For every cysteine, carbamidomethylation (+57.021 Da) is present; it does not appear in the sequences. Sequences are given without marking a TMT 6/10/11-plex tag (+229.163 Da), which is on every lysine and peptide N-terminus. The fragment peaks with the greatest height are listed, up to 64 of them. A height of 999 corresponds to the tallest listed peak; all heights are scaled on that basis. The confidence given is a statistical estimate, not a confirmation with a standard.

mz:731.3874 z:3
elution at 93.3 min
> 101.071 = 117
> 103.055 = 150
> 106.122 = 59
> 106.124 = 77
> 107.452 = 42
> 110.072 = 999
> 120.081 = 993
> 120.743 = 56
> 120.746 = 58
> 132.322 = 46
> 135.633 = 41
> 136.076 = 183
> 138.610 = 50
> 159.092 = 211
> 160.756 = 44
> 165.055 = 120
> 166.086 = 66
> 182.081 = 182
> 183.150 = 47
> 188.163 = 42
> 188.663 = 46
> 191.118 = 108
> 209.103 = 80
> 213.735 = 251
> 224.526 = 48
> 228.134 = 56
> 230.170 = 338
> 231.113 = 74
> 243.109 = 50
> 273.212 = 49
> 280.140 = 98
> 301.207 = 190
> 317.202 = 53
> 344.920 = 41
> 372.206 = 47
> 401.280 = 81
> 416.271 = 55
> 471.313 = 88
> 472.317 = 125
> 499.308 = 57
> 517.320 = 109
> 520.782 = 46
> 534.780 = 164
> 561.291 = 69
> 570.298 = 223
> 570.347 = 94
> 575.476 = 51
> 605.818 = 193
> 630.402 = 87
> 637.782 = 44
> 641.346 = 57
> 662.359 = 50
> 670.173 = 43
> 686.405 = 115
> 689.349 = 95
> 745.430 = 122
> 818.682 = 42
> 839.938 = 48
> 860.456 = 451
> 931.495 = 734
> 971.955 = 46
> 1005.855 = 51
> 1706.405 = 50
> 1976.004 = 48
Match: SVTIDDAHAAIELVQFAY
Probability correct: 0.99
Calculated monoisotopic mass: 2191.1364 Da
Measured neutral mass: 2191.140 Da
Peptide ends: one end was not made by the enzyme
Residues the ladder does not order: E12-A17
Marked peaks:
- 101.071: Q immonium
- 110.072: H immonium
- 120.081: F immonium
- 136.076: Y immonium
- 182.081: y1
- 209.103: int. AH
- 228.134: int. VQ
- 230.170: cleaved tag
- 280.140: int. AHA
- 317.202: b1
- 416.271: b2
- 499.308: b3-H2O
- 517.320: b3
- 534.780: b8²⁺
- 561.291: b9-H2O²⁺
- 570.298: b9²⁺
- 605.818: b10²⁺
- 630.402: b4
- 662.359: b11²⁺
- 745.430: b5
- 860.456: b6
- 931.495: b7

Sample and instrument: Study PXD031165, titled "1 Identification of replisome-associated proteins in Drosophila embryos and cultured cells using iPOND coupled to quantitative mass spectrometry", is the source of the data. Sample from Drosophila melanogaster. Sample details: material: whole embryos; time: 3-5 h after egg laying (post-MZT); extract: iPOND streptavidin pull-down of EdU-labelled nascent chromatin; multiplexed conditions: EdU pulse and thymidine chase replicates. Proteins were subjected to digestion with trypsin. Which fragmentation method? HCD.